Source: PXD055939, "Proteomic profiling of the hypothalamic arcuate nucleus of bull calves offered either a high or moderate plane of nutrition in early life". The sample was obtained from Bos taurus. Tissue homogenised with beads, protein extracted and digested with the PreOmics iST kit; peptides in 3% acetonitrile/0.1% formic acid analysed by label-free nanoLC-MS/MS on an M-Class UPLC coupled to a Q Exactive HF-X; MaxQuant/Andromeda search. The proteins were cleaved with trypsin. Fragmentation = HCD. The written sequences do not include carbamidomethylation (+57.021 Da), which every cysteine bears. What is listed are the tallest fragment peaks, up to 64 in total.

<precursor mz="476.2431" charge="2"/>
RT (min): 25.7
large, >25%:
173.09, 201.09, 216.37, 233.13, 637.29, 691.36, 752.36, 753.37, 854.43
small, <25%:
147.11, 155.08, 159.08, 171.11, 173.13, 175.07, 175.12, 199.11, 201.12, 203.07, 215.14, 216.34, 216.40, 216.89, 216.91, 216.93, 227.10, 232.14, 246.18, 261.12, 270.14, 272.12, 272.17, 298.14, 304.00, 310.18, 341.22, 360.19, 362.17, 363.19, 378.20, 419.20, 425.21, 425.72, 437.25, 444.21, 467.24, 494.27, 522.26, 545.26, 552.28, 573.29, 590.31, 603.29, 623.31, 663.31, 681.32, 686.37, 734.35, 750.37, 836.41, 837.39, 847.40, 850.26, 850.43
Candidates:
1. PYTLNSEK - 0.95
Modifications: none
Elemental formula: C42H66N10O15
Mass error: +0.8 ppm
Explained intensity: 29%
Bond coverage: 5 of 7
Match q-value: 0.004
Precursor neutral mass: 950.472 Da
Residues the ladder does not order: L4-N5, S6-E7
Peak assignments: y(1)+ (147.11), a(2)+ (233.13), b(2)+ (261.12), internal YTL-H2O (360.19), b(3)+ (362.17), y(3)+ (363.19), internal YTL (378.20), y(7)-NH3++ (419.20), internal LNSE (444.21), prec-H2O++ (467.24), y(5)-NH3+ (573.29), y(5)+ (590.31), y(6)+ (691.36), y(7)-H2O+ (836.41), y(7)-NH3+ (837.39), y(7)+ (854.43)